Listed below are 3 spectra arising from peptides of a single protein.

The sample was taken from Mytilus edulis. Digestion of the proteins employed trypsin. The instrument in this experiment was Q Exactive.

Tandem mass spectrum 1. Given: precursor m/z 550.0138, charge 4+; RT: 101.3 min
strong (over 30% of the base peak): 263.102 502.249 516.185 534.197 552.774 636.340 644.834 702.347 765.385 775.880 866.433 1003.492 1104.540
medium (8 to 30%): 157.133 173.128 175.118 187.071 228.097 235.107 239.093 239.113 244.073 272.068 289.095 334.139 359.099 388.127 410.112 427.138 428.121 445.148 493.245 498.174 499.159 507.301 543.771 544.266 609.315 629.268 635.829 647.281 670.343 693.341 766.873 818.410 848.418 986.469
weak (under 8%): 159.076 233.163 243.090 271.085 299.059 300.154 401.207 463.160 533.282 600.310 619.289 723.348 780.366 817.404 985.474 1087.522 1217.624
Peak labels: 866.43 (y7), 1003.49 (y8), 702.35 (y12^2+), 516.19 (b5-H2O), 502.25 (y8^2+), 1104.54 (y9), 775.88 (y13^2+), 552.77 (y9^2+), 263.10 (int. FD), 644.83 (y11^2+), 636.34 (y5), 765.39 (y6), 534.20 (b5), 493.25 (y8-H2O^2+), 507.30 (y4), 175.12 (y1), 334.14 (int. FDA), 239.11 (int. TH), 609.32 (y10^2+), 629.27 (b6-H2O), 272.07 (b2-NH3), 543.77 (y9-H2O^2+), 647.28 (b6), 544.27 (y9-NH3^2+), 693.34 (y12-H2O^2+), 766.87 (y13-H2O^2+), 635.83 (y11-H2O^2+), 445.15 (b4-H2O), 289.10 (b2), 848.42 (y7-H2O), 187.07 (int. DA), 359.10 (b3-NH3), 235.11 (int. FD-CO), 986.47 (y8-NH3), 1217.62 (y10), 985.47 (y8-H2O), 300.15 (int. DAL), 159.08 (int. SA), 271.09 (b2-H2O), 600.31 (y10-H2O^2+), 619.29 (a6), 1087.52 (y9-NH3), 463.16 (b4)
Top candidate: QC(+57.02)SSAIFDALTHTEEGFKR
Confidence: very strong, 99%
Other candidates: n/a

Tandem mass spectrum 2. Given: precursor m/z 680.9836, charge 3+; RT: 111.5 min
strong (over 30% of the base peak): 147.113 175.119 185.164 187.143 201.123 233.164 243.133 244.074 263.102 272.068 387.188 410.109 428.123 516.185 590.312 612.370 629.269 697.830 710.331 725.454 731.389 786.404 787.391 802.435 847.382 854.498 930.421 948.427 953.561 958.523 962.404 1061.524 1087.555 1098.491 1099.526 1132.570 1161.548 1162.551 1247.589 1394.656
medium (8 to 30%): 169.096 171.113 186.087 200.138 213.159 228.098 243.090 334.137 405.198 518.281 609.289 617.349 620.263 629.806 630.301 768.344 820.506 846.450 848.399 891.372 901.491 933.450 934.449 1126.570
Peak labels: 948.43 (y8), 847.38 (y7), 710.33 (y6), 1247.59 (y11), 1132.57 (y10), 1394.66 (y12), 629.27 (b6-H2O), 147.11 (y1), 930.42 (y8-H2O), 272.07 (b2-NH3), 1061.52 (y9), 962.40 (b9-H2O), 697.83 (y12^2+), 516.19 (b5-H2O), 891.37 (b8-H2O), 609.29 (y5), 334.14 (int. FDA)
Top candidate: QC(+57.02)SSAIFDALTHTEEGFK
Confidence: very strong, 99%
Other candidates: n/a

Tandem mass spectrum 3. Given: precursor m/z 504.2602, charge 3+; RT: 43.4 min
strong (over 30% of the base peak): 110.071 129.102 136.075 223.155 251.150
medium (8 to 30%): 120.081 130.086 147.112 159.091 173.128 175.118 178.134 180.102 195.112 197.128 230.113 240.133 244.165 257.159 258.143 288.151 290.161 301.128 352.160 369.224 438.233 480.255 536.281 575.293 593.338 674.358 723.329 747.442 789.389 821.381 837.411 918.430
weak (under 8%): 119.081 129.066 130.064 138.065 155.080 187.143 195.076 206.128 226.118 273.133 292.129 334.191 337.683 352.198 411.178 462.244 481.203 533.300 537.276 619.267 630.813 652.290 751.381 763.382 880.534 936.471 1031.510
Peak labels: 110.07 (immonium H), 223.16 (a2), 129.10 (y1-H2O), 251.15 (b2), 136.08 (immonium Y), 147.11 (y1), 480.26 (b4), 130.09 (y1-NH3), 438.23 (y3), 575.29 (y4), 789.39 (y6), 230.11 (int. TQ), 837.41 (b7), 301.13 (int. HY), 258.14 (y2-NH3), 593.34 (b5), 352.16 (int. DVH), 288.15 (y4^2+), 918.43 (y7), 257.16 (y2-H2O), 674.36 (y5), 481.20 (int. EDVH), 1031.51 (y8), 936.47 (b8), 462.24 (b4-H2O), 334.19 (b3-H2O), 273.13 (int. HY-CO), 537.28 (b9^2+), 630.81 (y10^2+), 292.13 (int. YQ), 352.20 (b3), 337.68 (y5^2+)
Top candidate: HITQLEDVHYQK
Confidence: very strong, 99%
Other candidates: n/a

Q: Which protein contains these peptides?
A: PrlC (MEDL_1095, A0A8S3PS05).

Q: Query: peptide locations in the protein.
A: HITQLEDVHYQK (100-111), QCSSAIFDALTHTEEGFK (136-153), QCSSAIFDALTHTEEGFKR (136-154).

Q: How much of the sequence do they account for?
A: They cover 31 of 415 residues (7%).